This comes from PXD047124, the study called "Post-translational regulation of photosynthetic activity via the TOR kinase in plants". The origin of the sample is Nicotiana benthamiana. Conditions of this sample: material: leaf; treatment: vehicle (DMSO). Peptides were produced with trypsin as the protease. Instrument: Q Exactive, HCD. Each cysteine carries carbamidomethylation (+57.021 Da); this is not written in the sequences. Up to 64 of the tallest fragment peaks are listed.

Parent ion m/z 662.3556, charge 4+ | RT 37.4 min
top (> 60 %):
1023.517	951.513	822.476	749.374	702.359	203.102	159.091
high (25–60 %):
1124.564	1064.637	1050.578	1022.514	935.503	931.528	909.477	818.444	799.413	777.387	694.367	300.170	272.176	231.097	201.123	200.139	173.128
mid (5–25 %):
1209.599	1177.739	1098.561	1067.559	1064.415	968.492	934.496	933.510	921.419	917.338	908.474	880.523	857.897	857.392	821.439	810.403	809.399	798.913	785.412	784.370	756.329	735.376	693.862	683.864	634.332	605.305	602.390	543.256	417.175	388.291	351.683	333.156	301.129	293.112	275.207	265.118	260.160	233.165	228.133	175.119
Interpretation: TEWLDGKHVVFGQVVEGYDVIKK [0.90]
Elemental formula: C123H188N30O35; Calculated monoisotopic mass: 2645.3853 Da; Precursor mass error: +3.0 ppm; Matched intensity: 34%; Cleavages seen: 9 of 22; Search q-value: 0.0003
Ions assigned:
- 159.091: immonium W
- 203.102: a2
- 231.097: b2
- 275.207: y2
- 333.156: int FGQ
- 388.291: y3
- 417.175: b3
- 602.390: y5
- 749.374: b13 2+
- 798.913: b14 2+
- 799.413: b14 2+ isotope
- 822.476: y7
- 933.510: y8-H2O
- 934.496: y8-NH3
- 951.513: y8
- 1050.578: y9